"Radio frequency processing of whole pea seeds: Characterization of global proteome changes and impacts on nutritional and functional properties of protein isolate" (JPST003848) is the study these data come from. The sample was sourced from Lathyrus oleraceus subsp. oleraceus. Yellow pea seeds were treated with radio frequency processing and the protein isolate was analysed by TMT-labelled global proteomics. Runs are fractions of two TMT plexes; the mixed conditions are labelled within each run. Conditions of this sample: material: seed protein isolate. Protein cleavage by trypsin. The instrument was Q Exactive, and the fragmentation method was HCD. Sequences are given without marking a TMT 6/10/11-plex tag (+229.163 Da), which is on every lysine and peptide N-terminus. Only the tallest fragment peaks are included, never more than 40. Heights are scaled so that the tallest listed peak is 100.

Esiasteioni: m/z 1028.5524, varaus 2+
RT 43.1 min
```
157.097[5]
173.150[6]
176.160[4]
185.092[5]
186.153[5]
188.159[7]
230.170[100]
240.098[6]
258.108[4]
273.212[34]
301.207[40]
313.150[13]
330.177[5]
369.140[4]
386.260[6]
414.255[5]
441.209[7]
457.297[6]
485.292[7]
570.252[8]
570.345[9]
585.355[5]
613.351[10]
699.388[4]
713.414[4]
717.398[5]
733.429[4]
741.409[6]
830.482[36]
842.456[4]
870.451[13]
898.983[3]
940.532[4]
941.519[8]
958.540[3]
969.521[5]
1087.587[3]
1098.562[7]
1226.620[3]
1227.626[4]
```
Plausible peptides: {"AP(ox)AQQEVEQPKDEL": "90%"}
Chemical formula: C83[13C]8H148N20[15N]2O31; Calculated mass: 2055.0890 Da; Mass error: +0.6 ppm; Share of listed intensity explained: 91%; Cleavages seen: 10 of 13; Protein: Protein disulfide-isomerase (KIW84_052612, A0A9D4WP68); Position in protein: 497-510
Fragment ions: whole tag at 230.170; b1 at 301.207; y5 at 830.482; a1 at 273.212; b6 at 870.451; P(ox)AQ internal at 313.150; b4 at 613.351; PKD internal at 570.345; P(ox)AQQE internal at 570.252; y6-NH3 at 941.519; b3 at 485.292; b8 at 1098.562; P(ox)AQQ internal at 441.209; a2 at 386.260; b5 at 741.409; QE-H2O internal at 240.098; a3 at 457.297; P(ox)A-CO internal at 157.097; b7 at 969.521; P(ox)A internal at 185.092; a4 at 585.355; b2 at 414.255; a6 at 842.456; y4 at 733.429; b9 M+1 at 1227.626; QE internal at 258.108; PKDE internal at 699.388; a5 at 713.414; y6-H2O at 940.532; y7 at 1087.587; y6 at 958.540; b9 at 1226.620